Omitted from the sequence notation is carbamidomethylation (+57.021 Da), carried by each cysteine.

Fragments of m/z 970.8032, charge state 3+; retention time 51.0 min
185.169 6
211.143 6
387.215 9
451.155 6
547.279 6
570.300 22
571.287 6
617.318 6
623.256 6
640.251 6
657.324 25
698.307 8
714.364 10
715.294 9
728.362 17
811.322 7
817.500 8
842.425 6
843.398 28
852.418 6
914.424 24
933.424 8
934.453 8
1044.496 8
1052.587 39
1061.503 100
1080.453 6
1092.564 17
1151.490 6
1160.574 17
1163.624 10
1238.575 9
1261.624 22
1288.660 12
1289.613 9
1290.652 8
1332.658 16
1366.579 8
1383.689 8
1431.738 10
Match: SNSTDNLNSFASQIVATVFADASPSGGPR
Probability: 0.90
Formula: C123H192N36O46 | Error: +3.0 ppm | Matched intensity: 57% | From protein: Serpin-ZX (E6C27_scaffold82G006250, A0A5A7VDL5) | Stretches of unproven order: S1-F10, S12-Q13, P24-R29
Ion assignments: 570.30 (y6), 657.32 (y7), 728.36 (y8), 843.40 (y9), 914.42 (y10), 1061.50 (y11), 1160.57 (y12), 1261.62 (y13), 1332.66 (y14), 1431.74 (y15), 1080.45 (b10), 1151.49 (b11), 1366.58 (b13), 715.29 (b7-NH3)

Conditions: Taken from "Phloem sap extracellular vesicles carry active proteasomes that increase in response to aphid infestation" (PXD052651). The sample was obtained from Cucumis melo var. momordica. Conditions of this sample: material: phloem sap extracellular vesicles. Protein digestion was performed with trypsin. Acquisition was done on TripleTOF 5600.